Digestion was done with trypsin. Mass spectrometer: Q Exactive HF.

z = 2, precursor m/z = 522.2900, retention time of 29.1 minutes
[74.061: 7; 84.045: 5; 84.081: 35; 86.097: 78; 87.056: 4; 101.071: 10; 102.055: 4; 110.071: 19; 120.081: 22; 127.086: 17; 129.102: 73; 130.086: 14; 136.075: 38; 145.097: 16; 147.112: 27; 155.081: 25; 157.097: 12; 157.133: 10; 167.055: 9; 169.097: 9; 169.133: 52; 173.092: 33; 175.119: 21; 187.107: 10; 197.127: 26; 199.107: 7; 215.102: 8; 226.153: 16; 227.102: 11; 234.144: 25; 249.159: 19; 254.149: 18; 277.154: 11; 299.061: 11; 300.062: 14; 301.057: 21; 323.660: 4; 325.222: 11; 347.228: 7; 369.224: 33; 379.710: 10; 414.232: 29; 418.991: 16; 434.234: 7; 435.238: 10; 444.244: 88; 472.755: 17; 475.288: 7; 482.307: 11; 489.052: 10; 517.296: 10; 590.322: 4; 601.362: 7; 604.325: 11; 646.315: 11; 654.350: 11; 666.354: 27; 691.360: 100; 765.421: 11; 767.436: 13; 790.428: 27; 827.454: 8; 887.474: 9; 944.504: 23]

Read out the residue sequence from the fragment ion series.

The precursor is at m/z 522.2900, its charge is 2+, and its neutral mass is 1042.565 Da.

y series, read from the C-terminus, beginning at water plus a proton (19.018):
y1 147.112: +128.094 = K
y2 234.144: +87.032 = S
y3 347.228: +113.084 = L/I
y4 475.288: +128.060 = Q
y5 604.325: +129.037 = E
y6 691.360: +87.035 = S
y7 790.428: +99.068 = V
y8 887.474: +97.046 = P
y9 944.504: +57.030 = G
Between the last y ion and the whole peptide (MH+): 99.07 = V

Beginning at a proton (1.007), read the b ions from the N-terminus:
b? 157.097: +156.090 = a gap that fits R, or G + V (order open)
b? 254.149: +97.052 = P

With a calculated mass of 1042.566 Da, VGPVSEQLSK is the matched peptide. Telling L from I takes more than these masses.

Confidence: confident
Annotated peaks:
- y1, 147.112
- y2, 234.144
- y3, 347.228
- y4, 475.288
- y5, 604.325
- y6, 691.360
- y7, 790.428
- y8, 887.474
- y8++, 444.244
- y9, 944.504
- y9++, 472.755
- b2, 157.097
- b3, 254.149
- y1-NH3, 130.086
- y8-H2O++, 435.238
- a2, 129.102
- a3, 226.153
- int GP-CO, 127.086
- int GP, 155.081
- int VS-H2O, 169.097
- int PV-CO, 169.133
- int VS, 187.107
- int PV, 197.127
- imm E-H2O, 84.045
- imm K-NH3, 84.081
- imm L/I, 86.097
- imm Q, 101.071
- imm E, 102.055